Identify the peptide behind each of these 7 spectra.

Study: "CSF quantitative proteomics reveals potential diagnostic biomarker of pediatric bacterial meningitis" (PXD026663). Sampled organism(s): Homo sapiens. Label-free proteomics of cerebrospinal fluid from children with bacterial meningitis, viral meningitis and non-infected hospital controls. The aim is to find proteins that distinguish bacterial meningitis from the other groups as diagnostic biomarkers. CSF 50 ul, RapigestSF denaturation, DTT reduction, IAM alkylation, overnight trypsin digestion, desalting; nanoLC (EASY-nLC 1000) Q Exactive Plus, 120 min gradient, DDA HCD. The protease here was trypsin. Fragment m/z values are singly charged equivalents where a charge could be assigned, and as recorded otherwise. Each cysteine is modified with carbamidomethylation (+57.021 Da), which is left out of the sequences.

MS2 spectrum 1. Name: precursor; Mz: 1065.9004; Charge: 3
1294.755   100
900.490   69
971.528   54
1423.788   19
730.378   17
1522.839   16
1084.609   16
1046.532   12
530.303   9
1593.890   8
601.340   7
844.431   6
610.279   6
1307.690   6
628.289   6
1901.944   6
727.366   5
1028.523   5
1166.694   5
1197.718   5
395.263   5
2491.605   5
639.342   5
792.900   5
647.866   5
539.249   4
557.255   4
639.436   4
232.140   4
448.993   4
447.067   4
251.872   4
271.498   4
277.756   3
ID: EGKEYGVVLAPDGSTVAVEPLLAGLEAGLQGR
Estimated probability: 90%
Lower-ranked matches: none
Calculated mass: 3194.6823 Da; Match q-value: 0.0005
Peak identities: 232.140 (y2), 395.263 (int PLLA), 530.303 (y5), 557.255 (int PDGSTV), 601.340 (y6), 647.866 (y13++), 730.378 (y7), 792.900 (b16-H2O++), 900.490 (y9), 971.528 (y10), 1084.609 (y11), 1294.755 (y13), 1423.788 (y14), 1522.839 (y15), 1593.890 (y16), 1901.944 (b19)

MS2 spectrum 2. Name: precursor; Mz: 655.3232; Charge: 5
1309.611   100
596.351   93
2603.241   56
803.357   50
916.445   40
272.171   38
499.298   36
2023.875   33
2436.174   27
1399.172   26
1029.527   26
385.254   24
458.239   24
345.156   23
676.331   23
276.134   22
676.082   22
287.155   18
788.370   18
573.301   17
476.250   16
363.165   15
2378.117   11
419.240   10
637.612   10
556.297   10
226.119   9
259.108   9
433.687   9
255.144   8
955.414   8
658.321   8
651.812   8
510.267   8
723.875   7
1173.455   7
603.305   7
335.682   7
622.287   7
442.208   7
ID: FQSLPPPAGPGTFHFHYQAYLLSCHFPR
Estimated probability: 90%
Lower-ranked matches: none
Calculated mass: 3271.5814 Da; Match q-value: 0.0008
Peak identities: 226.119 (int PAG), 255.144 (y2-NH3), 259.108 (b2-NH3), 272.171 (y2), 276.134 (b2), 345.156 (b3-H2O), 363.165 (b3), 419.240 (y3), 458.239 (b4-H2O), 476.250 (b4), 556.297 (y4), 573.301 (b5), 803.357 (y6), 916.445 (y7), 1029.527 (y8), 1399.172 (y24++), 2378.117 (y19), 2603.241 (y22)

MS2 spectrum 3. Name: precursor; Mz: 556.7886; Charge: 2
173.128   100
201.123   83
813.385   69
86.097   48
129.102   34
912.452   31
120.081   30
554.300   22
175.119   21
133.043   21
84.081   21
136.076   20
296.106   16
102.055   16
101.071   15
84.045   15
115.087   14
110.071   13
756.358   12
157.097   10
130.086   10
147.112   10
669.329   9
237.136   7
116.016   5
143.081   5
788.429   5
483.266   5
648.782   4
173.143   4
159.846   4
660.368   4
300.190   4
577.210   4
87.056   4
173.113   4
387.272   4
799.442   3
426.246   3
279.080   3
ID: SLVGSDAGPGPR
Estimated probability: 99%
Lower-ranked matches: none
Calculated mass: 1111.5622 Da; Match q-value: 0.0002
Peak identities: 86.097 (L/I immonium), 129.102 (int VG-CO), 157.097 (int VG), 173.128 (a2), 175.119 (y1), 201.123 (b2), 300.190 (b3), 426.246 (y4), 483.266 (y5), 554.300 (y6), 669.329 (y7), 756.358 (y8), 813.385 (y9), 912.452 (y10)

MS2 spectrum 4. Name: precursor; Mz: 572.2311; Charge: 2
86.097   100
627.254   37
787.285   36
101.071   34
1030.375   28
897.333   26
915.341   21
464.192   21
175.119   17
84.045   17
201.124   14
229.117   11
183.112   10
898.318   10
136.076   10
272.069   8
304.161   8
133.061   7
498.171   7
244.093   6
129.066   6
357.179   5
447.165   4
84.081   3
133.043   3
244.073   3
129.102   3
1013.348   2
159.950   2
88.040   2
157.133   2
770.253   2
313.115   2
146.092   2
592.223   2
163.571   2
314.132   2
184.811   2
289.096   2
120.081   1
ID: LDQCYCER
Estimated probability: 99%
Lower-ranked matches: none
Calculated mass: 1142.4485 Da; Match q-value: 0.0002
Peak identities: 84.045 (E-H2O immonium), 86.097 (L/I immonium), 88.040 (D immonium), 101.071 (Q immonium), 133.043 (C(cam) immonium), 136.076 (Y immonium), 175.119 (y1), 201.124 (a2), 229.117 (b2), 244.093 (int DQ), 289.096 (int QC), 304.161 (y2), 314.132 (y4++), 357.179 (b3), 447.165 (y3-NH3), 464.192 (y3), 627.254 (y4), 770.253 (y5-NH3), 787.285 (y5), 897.333 (y6-H2O), 898.318 (y6-NH3), 915.341 (y6), 1013.348 (y7-NH3), 1030.375 (y7)

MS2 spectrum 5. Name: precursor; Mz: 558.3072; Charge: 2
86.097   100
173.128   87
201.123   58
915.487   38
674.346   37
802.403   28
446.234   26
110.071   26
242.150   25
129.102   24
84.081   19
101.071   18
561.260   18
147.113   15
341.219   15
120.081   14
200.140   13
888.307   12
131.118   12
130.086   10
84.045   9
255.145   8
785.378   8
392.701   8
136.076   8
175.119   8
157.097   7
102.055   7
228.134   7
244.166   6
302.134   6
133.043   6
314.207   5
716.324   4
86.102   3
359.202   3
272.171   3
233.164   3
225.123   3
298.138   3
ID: TVIQLDSSPR
Estimated probability: 99%
Lower-ranked matches: none
Calculated mass: 1114.5982 Da; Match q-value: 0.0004
Peak identities: 84.045 (Q-NH3 immonium), 86.097 (L/I immonium), 101.071 (Q immonium), 173.128 (a2), 175.119 (y1), 201.123 (b2), 242.150 (int IQ), 255.145 (y2-NH3), 272.171 (y2), 314.207 (b3), 341.219 (int VIQ), 359.202 (y3), 392.701 (y7-H2O++), 446.234 (y4), 561.260 (y5), 674.346 (y6), 785.378 (y7-NH3), 802.403 (y7), 915.487 (y8)

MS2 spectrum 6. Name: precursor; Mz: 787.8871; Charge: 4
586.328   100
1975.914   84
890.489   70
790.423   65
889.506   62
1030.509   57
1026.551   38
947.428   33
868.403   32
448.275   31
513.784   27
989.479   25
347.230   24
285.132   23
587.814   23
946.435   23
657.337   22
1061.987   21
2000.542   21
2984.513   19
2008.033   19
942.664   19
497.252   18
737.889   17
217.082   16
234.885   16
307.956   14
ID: GKWERPFEVKDTEEEDFHVDQVTTVK
Estimated probability: 90%
Lower-ranked matches: none
Calculated mass: 3147.5149 Da; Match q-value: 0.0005
Peak identities: 217.082 (int DT), 285.132 (int FH), 347.230 (y3), 448.275 (y4), 513.784 (y9++), 657.337 (b5), 790.423 (y7), 889.506 (y8), 946.435 (y16++), 1026.551 (y9), 1030.509 (b8), 1061.987 (b17++), 1975.914 (b16)

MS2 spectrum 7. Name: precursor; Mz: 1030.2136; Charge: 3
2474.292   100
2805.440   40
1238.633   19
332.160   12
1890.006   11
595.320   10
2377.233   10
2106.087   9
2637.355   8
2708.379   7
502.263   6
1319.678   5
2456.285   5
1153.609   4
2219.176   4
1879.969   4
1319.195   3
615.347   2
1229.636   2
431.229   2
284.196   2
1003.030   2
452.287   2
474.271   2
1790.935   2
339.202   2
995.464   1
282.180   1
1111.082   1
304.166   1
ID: VALPAYPASLTDVSLALSELRPNDSGIYR
Estimated probability: 90%
Lower-ranked matches: none
Calculated mass: 3087.6241 Da; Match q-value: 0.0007
Peak identities: 282.180 (int ALP), 284.196 (b3), 332.160 (int PAY), 452.287 (b5), 595.320 (y5), 615.347 (b6), 1003.030 (y18++), 1153.609 (y21++), 1319.195 (y24++), 1319.678 (y11), 1790.935 (y16), 1890.006 (y17), 2106.087 (y19), 2219.176 (y20), 2377.233 (y22), 2456.285 (y23-H2O), 2474.292 (y23), 2637.355 (y24), 2708.379 (y25), 2805.440 (y26)